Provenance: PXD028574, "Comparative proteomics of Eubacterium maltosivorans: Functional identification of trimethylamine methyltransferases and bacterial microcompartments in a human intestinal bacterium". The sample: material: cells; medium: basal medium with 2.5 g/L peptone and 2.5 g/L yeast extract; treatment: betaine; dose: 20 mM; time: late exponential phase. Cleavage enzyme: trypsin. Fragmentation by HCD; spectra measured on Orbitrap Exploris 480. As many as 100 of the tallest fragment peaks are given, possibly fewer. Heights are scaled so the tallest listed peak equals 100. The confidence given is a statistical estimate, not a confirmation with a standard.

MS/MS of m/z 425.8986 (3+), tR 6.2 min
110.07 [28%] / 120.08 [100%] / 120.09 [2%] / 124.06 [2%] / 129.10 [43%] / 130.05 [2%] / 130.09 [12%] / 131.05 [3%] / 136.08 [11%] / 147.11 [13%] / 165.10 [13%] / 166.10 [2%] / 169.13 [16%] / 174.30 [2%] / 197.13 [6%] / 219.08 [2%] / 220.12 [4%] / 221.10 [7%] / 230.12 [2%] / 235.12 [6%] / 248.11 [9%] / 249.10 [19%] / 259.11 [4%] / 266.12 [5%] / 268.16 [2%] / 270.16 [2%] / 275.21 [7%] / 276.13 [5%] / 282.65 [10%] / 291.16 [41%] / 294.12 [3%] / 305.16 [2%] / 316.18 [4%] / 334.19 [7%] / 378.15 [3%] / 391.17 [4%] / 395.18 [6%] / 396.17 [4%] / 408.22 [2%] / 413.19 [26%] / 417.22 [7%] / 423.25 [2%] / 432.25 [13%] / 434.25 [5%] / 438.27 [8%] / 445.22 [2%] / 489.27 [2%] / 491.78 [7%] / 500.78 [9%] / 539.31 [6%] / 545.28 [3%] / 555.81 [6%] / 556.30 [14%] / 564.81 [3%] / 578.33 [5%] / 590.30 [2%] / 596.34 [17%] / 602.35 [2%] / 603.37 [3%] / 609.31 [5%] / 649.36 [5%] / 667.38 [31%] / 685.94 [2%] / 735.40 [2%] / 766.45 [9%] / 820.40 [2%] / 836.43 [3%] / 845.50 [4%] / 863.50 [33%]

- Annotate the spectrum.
  - 147.11: y1 +K
- 275.21: y2 +K
- 438.27: y3 +Y
- 539.31: y4 +T
- 270.16: y4^2
- 596.34: y5 +G
- 667.38: y6 +A
- 334.19: y6^2
- 766.45: y7 +V
- 863.50: y8 +P
- 432.25: y8^2
- 500.78: y9^2 +H
- 564.81: y10^2 +Q
- 276.13: b2 +FQ
- 413.19: b3 +H
- 609.31: b5 +PV
- 305.16: b5^2
- 129.10: y1-H2O
- 130.09: y1-NH3
- 578.33: y5-H2O
- 649.36: y6-H2O
- 845.50: y8-H2O
- 423.25: y8-H2O^2
- 491.78: y9-H2O^2
- 555.81: y10-H2O^2
- 259.11: b2-NH3
- 395.18: b3-H2O
- 396.17: b3-NH3
- 820.40: b8-H2O
- 169.13: int. PV-CO
- 197.13: int. PV
- 235.12: int. HP
- 266.12: int. QH
- 268.16: int. PVA
- 110.07: H immonium
- 120.08: F immonium
- 136.08: Y immonium

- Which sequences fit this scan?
  1. FQHPVAGTYKK (0.99)